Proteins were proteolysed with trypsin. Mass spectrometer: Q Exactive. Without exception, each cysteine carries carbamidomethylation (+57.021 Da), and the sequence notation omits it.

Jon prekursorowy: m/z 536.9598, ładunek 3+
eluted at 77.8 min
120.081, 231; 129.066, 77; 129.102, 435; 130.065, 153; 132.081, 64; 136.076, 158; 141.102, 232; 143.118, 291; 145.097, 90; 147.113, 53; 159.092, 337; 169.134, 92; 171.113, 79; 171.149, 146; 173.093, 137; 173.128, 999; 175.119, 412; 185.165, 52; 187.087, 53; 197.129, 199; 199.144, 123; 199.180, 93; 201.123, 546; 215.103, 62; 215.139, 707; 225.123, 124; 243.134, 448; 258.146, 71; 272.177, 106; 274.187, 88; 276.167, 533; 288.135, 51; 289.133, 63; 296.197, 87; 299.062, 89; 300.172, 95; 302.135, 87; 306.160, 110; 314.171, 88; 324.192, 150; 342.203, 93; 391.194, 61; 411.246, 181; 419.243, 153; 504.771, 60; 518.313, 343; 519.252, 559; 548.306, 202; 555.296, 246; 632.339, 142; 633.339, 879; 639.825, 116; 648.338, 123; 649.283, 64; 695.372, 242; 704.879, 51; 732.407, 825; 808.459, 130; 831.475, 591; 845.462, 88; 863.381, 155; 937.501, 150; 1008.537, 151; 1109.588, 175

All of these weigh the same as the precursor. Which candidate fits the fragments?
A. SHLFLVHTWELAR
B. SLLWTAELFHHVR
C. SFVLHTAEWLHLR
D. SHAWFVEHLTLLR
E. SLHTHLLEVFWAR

The answer is SLLWTAELFHHVR, option B. Ion matches (b and y): 2 for A, 14 for B, 1 for C, 1 for D and 3 for E.

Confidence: 0.99
Interpreted peaks: 120.081 [immonium F], 159.092 [immonium W], 173.128 [a_2], 175.119 [y_1], 201.123 [b_2], 274.187 [y_2], 296.197 [b_3-H2O], 302.135 [int TAE], 314.171 [int AEL], 411.246 [y_3], 504.771 [y_8^2+], 548.306 [y_4], 555.296 [y_9^2+], 639.825 [y_10-NH3^2+], 648.338 [y_10^2+], 695.372 [y_5], 704.879 [y_11^2+], 808.459 [y_6], 937.501 [y_7], 1008.537 [y_8], 1109.588 [y_9]